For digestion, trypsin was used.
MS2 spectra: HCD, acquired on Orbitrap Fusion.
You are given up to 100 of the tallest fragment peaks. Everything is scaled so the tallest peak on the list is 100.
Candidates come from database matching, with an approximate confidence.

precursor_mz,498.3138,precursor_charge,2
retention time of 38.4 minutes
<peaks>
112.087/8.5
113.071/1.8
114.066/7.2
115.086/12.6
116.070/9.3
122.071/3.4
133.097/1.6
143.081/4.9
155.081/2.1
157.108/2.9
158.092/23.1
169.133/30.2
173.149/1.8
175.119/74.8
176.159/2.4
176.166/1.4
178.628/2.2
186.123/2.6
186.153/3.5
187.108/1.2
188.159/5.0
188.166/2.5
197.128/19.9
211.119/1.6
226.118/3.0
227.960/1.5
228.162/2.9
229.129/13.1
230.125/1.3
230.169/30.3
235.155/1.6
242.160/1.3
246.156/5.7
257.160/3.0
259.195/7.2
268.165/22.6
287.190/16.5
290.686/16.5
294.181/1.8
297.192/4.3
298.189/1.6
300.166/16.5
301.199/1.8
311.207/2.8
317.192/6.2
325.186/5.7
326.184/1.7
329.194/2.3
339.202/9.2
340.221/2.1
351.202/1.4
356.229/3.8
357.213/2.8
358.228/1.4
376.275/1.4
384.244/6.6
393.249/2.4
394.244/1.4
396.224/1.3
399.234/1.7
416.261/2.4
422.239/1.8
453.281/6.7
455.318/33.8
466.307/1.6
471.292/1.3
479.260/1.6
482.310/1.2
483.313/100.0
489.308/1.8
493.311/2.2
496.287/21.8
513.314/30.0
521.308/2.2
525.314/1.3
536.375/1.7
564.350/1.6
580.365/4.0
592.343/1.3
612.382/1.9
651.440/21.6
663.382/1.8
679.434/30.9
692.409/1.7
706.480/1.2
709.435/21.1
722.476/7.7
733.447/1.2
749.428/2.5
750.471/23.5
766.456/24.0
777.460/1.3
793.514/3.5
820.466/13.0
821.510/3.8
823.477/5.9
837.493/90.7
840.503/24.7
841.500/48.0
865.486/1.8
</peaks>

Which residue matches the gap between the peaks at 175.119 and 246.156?
The gap is 71.037, which matches alanine (A), residue mass 71.037.

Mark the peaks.
112.09 Imm-R-NH3, 115.09 int. AA-CO, 143.08 int. AA, 157.11 y1-H2O, 158.09 y1-NH3, 169.13 int. PV-CO, 175.12 y1, 197.13 int. PV, 229.13 y2-NH3, 230.17 intact tag, 246.16 y2, 257.16 y5²⁺, 259.20 a1, 268.17 int. PVA, 287.19 b1, 294.18 int. PVP, 300.17 y3-NH3, 317.19 y3, 339.20 int. PVAA, 384.24 b2, 393.25 int. PVPV, 399.23 y4-NH3, 416.26 y4, 455.32 a3, 483.31 b3, 489.31 p-H2O²⁺, 496.29 y5-NH3, 513.31 y5, 580.37 b4, 612.38 y6, 651.44 a5, 679.43 b5, 692.41 y7-NH3, 709.44 y7, 722.48 a6, 750.47 b6, 793.51 a7, 821.51 b7

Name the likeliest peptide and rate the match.
[TMT6plex]-GPVPVAAR - 0.99

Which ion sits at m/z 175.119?
The identity of the m/z 175.119 peak is y1: the last residue (R), charge 1+.

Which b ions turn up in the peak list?
b1, b2, b3, b4, b5, b6 and b7.

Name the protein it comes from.
IP04416p (CG15007, Q4V4U0), residues 117 to 124 (shared; other genes: 1).